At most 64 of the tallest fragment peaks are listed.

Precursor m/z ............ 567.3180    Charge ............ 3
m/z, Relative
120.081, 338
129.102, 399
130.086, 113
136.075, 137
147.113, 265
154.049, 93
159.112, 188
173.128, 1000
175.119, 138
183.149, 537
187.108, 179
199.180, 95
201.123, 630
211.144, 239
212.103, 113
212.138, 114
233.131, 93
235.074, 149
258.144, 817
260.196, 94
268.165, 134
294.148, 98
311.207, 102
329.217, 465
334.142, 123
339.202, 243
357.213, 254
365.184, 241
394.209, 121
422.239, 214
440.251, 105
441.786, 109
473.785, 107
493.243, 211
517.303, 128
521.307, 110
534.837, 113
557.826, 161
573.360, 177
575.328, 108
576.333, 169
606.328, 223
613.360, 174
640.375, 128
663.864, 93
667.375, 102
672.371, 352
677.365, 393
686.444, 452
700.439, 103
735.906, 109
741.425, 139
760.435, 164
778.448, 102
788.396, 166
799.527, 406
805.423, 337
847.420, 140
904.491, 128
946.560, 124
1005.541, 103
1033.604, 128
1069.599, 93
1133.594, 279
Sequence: SLGVPIGATVQAIQAM[Oxidation]K (99%)
Monoisotopic mass: 1698.9338 Da
Precursor mass error: -1.0 ppm
Backbone bonds with an ion: 13 of 16
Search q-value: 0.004
Cleavage: one end was not made by the enzyme
Stretches of unproven order: S1-L2, P5-I6, G7-A8
Peak labels: 147.113 is y1, 294.148 is y2, 365.184 is y3, 493.243 is y4, 606.328 is y5, 677.365 is y6, 805.423 is y7, 904.491 is y8, 1005.541 is y9, 1133.594 is y11, 672.371 is y13(2+), 201.123 is b2, 258.144 is b3, 357.213 is b4, 129.102 is y1-18, 130.086 is y1-17, 741.425 is y7-64, 788.396 is y7-17, 1069.599 is y11-64, 640.375 is y13-64(2+), 339.202 is b4-18, 778.448 is b9-18, 173.128 is a2, 329.217 is a4, 183.149 is internal PI-28, 211.144 is internal PI, 268.165 is internal PIG, 440.251 is internal PIGAT

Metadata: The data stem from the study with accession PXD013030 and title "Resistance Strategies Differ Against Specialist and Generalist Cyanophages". Proteins extracted in 2% SDC with sonication, reduced, alkylated and digested twice with trypsin, desalted on C18 tips; label-free reverse-phase nanoLC (180 min gradient) on a Q Exactive Plus, positive mode, top-10 HCD. Conditions of this sample: organism: Synechococcus; treatment: cyanophage infection. Proteolysis was carried out with trypsin. Fragmented using HCD.